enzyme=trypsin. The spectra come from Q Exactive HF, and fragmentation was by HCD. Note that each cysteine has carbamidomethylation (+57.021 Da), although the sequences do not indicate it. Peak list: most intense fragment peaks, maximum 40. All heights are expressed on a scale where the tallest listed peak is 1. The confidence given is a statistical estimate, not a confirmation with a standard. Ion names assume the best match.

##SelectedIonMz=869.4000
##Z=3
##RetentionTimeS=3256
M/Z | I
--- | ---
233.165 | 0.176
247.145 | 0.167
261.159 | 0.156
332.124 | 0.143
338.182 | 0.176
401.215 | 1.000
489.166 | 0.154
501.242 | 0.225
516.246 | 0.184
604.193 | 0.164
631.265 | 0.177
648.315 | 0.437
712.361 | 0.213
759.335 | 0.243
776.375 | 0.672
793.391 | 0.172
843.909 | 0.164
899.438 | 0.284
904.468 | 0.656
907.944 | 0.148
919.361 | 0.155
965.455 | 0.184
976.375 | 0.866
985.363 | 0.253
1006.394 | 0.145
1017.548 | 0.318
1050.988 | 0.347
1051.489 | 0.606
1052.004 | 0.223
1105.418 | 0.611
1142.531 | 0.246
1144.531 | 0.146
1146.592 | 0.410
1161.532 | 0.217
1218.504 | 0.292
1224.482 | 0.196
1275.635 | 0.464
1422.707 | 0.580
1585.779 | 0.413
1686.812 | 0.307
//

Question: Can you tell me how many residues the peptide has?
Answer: 21 residues in total.

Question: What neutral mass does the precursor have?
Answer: Applying (m/z − 1.00728) × 3 yields 2605.178 Da.

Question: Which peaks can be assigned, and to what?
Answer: y(5) at 776.375, y(6) at 904.468, y(16)(2+) iso1 at 1051.489, y(10) at 1422.707, y(9) at 1275.635, y(4) at 648.315, y(11) at 1585.779, y(8) at 1146.592, y(16)(2+) at 1050.988, y(7) at 1017.548, y(12) at 1686.812, y(13)-17(2+) at 899.438, y(5)-17 at 759.335, y(3) at 501.242, y(14)(2+) at 965.455, y(2) at 338.182, y(11)(2+) at 793.391, y(12)(2+) at 843.909, y(13)(2+) at 907.944

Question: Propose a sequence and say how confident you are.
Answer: GVEGYGNDQTYFEEIKQFYYR - 99%

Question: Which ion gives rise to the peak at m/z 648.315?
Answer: The signal at m/z 648.315 corresponds to y(4), namely the last 4 residues (FYYR), charge 1+.